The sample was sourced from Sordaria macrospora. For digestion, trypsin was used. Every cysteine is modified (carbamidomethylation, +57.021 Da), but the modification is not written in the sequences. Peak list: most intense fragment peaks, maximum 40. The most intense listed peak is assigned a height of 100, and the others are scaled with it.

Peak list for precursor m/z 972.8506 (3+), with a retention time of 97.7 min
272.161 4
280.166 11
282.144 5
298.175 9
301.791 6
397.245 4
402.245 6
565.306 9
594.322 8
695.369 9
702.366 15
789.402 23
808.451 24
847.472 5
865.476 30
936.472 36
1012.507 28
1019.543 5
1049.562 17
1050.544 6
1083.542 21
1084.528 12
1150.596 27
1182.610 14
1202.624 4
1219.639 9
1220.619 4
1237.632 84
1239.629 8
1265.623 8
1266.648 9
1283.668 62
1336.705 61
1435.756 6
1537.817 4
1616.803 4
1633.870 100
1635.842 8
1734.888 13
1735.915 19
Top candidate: PPLNTATIGM(+15.99)AVTPTVVSTLFSHYLNR
Confidence: secure
Mods: oxidation on M10 | Molecular formula: C131H210N34O39S | Calculated mass: 2915.5215 Da | Matched intensity: 90% | Cleavages seen: 18 of 26 | From protein: Alpha/beta hydrolase fold-3 domain-containing protein (SMACR_03885, A0A8S8ZKD8) | Location: 2-28 | Precursor neutral mass: 2915.530 Da | Residues whose order the peaks leave open: P1-A6, P14-T15, L25-R27
Fragment assignments: 1633.870 -> y14, 1237.632 -> y10, 1283.668 -> b13, 1336.705 -> y11, 936.472 -> y7, 865.476 -> b9, 1012.507 -> b10, 1150.596 -> y9, 808.451 -> b8, 789.402 -> y6, 1083.542 -> b11, 1049.562 -> y8, 702.366 -> y5, 1182.610 -> b12, 1734.888 -> y15, 280.166 -> VTP-H2O internal, 1219.639 -> y10-H2O, 565.306 -> y4, 1266.648 -> b13-NH3, 298.175 -> VTP internal, 695.369 -> b7, 1239.629 -> y23-NH3++, 594.322 -> b6, 402.245 -> y3, 1435.756 -> y12, 847.472 -> b9-H2O, 1019.543 -> b11-CH4SO, 397.245 -> PTVV internal, 1220.619 -> y10-NH3, 272.161 -> TIG internal